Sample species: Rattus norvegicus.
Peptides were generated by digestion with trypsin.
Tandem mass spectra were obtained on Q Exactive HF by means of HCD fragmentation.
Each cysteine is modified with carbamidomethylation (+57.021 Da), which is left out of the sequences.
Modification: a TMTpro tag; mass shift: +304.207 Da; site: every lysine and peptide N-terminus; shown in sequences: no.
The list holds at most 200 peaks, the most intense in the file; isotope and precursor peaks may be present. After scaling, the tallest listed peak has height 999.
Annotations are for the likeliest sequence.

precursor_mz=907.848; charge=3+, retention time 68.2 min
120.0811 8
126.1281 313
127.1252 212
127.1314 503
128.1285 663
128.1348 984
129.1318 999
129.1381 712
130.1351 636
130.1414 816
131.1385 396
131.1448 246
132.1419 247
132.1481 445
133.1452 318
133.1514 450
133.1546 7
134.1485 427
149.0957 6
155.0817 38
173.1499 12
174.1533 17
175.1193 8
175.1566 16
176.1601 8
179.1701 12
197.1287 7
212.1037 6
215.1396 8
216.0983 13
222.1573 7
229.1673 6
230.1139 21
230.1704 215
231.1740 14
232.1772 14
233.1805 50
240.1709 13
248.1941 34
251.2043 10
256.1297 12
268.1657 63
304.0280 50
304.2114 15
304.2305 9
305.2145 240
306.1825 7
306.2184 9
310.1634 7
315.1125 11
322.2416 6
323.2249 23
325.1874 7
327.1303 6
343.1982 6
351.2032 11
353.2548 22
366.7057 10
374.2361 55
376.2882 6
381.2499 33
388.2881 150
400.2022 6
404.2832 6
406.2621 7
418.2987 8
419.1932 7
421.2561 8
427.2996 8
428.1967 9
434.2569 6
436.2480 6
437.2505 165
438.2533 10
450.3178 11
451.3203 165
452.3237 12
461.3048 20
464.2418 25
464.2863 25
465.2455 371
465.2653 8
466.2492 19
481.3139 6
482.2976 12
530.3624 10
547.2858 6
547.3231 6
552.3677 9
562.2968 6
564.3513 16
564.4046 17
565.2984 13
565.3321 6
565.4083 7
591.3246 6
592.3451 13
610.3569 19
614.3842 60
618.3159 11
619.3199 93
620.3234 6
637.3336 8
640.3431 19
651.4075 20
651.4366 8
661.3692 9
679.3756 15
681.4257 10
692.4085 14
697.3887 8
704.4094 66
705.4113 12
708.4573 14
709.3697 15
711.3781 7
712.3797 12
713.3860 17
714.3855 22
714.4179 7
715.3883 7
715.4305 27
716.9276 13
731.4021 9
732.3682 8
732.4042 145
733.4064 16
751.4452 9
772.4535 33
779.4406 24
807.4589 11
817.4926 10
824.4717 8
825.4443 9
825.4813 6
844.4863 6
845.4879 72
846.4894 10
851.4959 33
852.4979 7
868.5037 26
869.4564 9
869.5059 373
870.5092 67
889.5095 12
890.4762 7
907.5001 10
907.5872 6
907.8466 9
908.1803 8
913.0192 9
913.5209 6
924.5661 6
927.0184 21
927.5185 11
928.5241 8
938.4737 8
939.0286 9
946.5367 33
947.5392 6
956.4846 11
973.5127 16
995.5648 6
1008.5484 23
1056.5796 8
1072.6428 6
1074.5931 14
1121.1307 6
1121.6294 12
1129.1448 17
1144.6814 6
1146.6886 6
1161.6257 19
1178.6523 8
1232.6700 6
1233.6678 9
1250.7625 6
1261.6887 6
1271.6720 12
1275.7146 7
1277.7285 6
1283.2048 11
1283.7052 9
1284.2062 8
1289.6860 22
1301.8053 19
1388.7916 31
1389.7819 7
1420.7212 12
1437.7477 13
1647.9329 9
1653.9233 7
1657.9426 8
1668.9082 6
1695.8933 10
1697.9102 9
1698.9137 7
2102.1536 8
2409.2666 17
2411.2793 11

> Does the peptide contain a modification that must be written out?
Negative.

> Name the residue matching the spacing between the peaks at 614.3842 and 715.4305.
A difference of 101.0463 is observed; it matches threonine (T), residue mass 101.0477.

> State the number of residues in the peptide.
Number of residues: 16.

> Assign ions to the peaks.
126.1281 [tag reporter], 127.1252 [tag reporter], 127.1314 [tag reporter], 128.1285 [tag reporter], 128.1348 [tag reporter], 129.1318 [tag reporter], 129.1381 [tag reporter], 130.1351 [tag reporter], 130.1414 [tag reporter], 131.1385 [tag reporter], 131.1448 [tag reporter], 132.1419 [tag reporter], 132.1481 [tag reporter], 133.1452 [tag reporter], 133.1514 [tag reporter], 133.1546 [tag reporter], 134.1485 [tag reporter], 155.0817 [internal PG], 197.1287 [internal LT-H2O], 212.1037 [internal TQ-H2O], 215.1396 [internal LT], 216.0983 [internal QS], 230.1139 [internal TQ], 256.1297 [internal PGT], 268.1657 [internal PGL], 305.2145 [intact tag], 306.2184 [intact tag 13C], 325.1874 [internal LTQ-H2O], 343.1982 [internal LTQ], 381.2499 [internal PGLL], 419.1932 [internal PGTY], 437.2505 [a1], 438.2533 [a1 13C], 451.3203 [y1], 452.3237 [y1 13C], 465.2455 [b1], 466.2492 [b1 13C], 482.2976 [internal PGLLT], 530.3624 [internal KP], 562.2968 [b2], 564.3513 [internal MK], 591.3246 [a3], 610.3569 [internal PGLLTQ], 614.3842 [y2], 619.3199 [b3], 620.3234 [b3 13C], 651.4075 [y6(2+)], 692.4085 [internal QMK], 704.4094 [a4], 705.4113 [a4 13C], 715.4305 [y3], 716.9276 [y7(2+)], 732.4042 [b4], 733.4064 [b4 13C], 772.4535 [y4], 779.4406 [internal SQMK], 817.4926 [a5], 824.4717 [y9(2+)], 845.4879 [b5], 846.4894 [b5 13C], 851.4959 [y5-H2O], 852.4979 [y5-H2O 13C], 869.5059 [y5], 870.5092 [y5 13C], 907.8466 [p(3+)], 908.1803 [p(3+) 13C], 927.0184 [b11(2+)], 927.5185 [b11(2+) 13C], 939.0286 [y11(2+)], 946.5367 [b6], 947.5392 [b6 13C], 995.5648 [y12(2+)], 1056.5796 [b7-H2O], 1074.5931 [b7], 1129.1448 [y15(2+)], 1161.6257 [b8], 1261.6887 [a9], 1271.6720 [b9-H2O], 1289.6860 [b9], 1301.8053 [y6], 1420.7212 [b10], 1647.9329 [y9]

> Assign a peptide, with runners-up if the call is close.
CPGLLTQSQMKPGTYK
Assignment confidence: firm
Also possible: -